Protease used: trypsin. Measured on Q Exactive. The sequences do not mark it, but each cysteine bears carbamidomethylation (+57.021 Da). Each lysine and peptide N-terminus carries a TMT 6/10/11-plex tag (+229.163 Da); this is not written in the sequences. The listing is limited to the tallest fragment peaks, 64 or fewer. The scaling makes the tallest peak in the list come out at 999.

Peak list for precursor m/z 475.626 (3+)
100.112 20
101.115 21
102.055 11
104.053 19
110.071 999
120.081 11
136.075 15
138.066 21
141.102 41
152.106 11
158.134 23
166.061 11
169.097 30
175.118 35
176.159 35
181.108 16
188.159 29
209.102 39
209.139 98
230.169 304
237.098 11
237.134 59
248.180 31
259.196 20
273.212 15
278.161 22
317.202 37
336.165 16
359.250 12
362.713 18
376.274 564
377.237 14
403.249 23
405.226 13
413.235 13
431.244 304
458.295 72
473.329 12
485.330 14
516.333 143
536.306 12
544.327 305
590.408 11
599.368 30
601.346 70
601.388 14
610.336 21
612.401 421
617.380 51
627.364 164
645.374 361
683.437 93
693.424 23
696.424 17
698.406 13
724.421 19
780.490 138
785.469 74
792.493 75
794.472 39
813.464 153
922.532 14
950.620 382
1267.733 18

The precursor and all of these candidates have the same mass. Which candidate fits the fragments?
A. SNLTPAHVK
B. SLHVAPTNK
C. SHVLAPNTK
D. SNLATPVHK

A

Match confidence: 0.99
Ions assigned:
110.07: immonium H
141.10: int(PA-CO)
169.10: int(PA)
181.11: int(AH-CO)
209.10: int(AH)
209.14: int(HV-CO)
230.17: tag ion
237.13: int(HV)
317.20: b1
359.25: y1-NH3
376.27: y1
403.25: a2
405.23: int(PAHV)
413.24: b2-H2O
431.24: b2
516.33: a3
544.33: b3
612.40: y3
617.38: a4
627.36: b4-H2O
645.37: b4
683.44: y4
724.42: b5-H2O
780.49: y5
785.47: a6
813.46: b6